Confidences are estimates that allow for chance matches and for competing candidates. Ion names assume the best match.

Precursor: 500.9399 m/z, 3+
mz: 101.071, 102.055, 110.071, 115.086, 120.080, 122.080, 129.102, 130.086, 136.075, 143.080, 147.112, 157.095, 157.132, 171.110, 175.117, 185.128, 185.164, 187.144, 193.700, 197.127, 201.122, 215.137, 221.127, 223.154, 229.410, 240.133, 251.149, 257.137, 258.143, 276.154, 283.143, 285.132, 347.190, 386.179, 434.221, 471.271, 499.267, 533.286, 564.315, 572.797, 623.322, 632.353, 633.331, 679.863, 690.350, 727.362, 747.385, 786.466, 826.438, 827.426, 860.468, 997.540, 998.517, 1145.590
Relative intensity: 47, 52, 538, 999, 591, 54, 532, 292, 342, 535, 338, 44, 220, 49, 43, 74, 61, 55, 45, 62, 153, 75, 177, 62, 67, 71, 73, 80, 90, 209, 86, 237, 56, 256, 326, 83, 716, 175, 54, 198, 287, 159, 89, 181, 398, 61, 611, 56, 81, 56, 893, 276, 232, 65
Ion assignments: {"147.112": "y1", "276.154": "y2", "347.190": "y3", "434.221": "y4", "533.286": "y5", "632.353": "y6", "747.385": "y7", "860.468": "y8", "499.267": "y9^2+", "572.797": "y10^2+", "623.322": "y11^2+", "679.863": "y12^2+", "143.080": "b2", "129.102": "y1-H2O", "130.086": "y1-NH3", "258.143": "y2-H2O", "115.086": "a2", "157.132": "int(AI-CO)", "185.128": "int(AI)", "187.144": "int(IT-CO)", "197.127": "int(IT-H2O)", "215.137": "int(IT)", "223.154": "int(HL-CO)", "251.149": "int(HL)", "257.137": "int(FH-CO)", "285.132": "int(FH)", "386.179": "int(TFH)", "102.055": "immonium E", "110.071": "immonium H", "120.080": "immonium F"}
Peptide: AAITFHLDVVSAEK 0.99
Chemical formula: C68H109N17O21
Theoretical neutral mass: 1499.7984 Da
Error: -0.3 ppm
Explained intensity: 77%
Protein: ATP synthase epsilon chain (atpC, Q9KNH6)
Protein positions: 2-15
Species: Vibrio cholerae
Neutral mass: 1499.798 Da

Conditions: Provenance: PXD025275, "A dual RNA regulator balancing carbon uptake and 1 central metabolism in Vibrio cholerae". organism=Vibrio cholerae O1 biovar El Tor str. N16961. Anti-FLAG co-immunoprecipitation from mid-log LB cultures; SP3 cleanup, reduction, alkylation, trypsin digestion; nanoLC on Acclaim PepMap C18 (50 cm) coupled to Q Exactive Plus; Proteome Discoverer SequestHT search. Experimental condition: material: cell lysate immunoprecipitate; genotype: wild type with SPA-tagged vcdP over-expression plasmid; treatment: anti-FLAG pull-down; medium: LB; time: mid-log phase. The digestion used trypsin. The mass spectrometer used was Q Exactive Plus, with HCD as the fragmentation method.